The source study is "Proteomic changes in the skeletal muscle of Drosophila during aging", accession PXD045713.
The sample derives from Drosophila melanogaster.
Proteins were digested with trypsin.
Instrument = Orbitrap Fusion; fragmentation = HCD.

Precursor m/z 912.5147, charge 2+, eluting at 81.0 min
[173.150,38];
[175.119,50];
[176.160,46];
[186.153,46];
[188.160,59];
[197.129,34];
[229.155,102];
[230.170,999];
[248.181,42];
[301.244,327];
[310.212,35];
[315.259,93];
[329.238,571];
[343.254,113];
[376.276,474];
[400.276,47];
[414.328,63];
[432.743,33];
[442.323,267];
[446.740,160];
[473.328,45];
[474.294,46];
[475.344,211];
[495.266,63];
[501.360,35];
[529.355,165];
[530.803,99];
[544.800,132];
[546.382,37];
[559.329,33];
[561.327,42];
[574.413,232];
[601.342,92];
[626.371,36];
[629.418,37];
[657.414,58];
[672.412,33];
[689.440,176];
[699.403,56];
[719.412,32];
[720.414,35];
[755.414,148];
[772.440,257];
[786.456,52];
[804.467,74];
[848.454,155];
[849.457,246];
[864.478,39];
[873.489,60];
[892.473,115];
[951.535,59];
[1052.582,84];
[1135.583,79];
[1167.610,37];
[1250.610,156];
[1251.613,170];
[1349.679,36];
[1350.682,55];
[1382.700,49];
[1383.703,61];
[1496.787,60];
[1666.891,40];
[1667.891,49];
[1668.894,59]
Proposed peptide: (+229.16)-VISQDTFDDVVK(+229.16)
Confidence: 0.99
PTMs: a TMT 6/10/11-plex tag on the N-terminus and a TMT 6/10/11-plex tag on K12; Formula: C76[13C]8H136N16[15N]2O26; Monoisotopic mass: 1823.0082 Da; Precursor error: +3.6 ppm; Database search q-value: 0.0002; Source protein: Armadillo repeat-containing protein 6 homolog (CG5721, Q7K486); Organism: Drosophila melanogaster; Neutral mass: 1823.015 Da; Order not fixed by the main ion series: none
Peaks accounted for:
- tag ion, 230.170
- b1, 329.238
- y1, 376.276
- a1, 301.244
- b2, 442.323
- b5, 772.440
- y3, 574.413
- y2, 475.344
- y4, 689.440
- b9 iso1, 1251.613
- b3, 529.355
- b9, 1250.610
- b5-NH3, 755.414
- y7, 1052.582
- b8, 1135.583
- y5, 804.467
- a2, 414.328
- y10 iso1, 1383.703
- b6, 873.489
- y6, 951.535
- b4, 657.414
- b10 iso1, 1350.682
- y5-H2O, 786.456
- y10, 1382.700
- a4, 629.418
- y8, 1167.610
- b10, 1349.679
- a3, 501.360
- y4-NH3, 672.412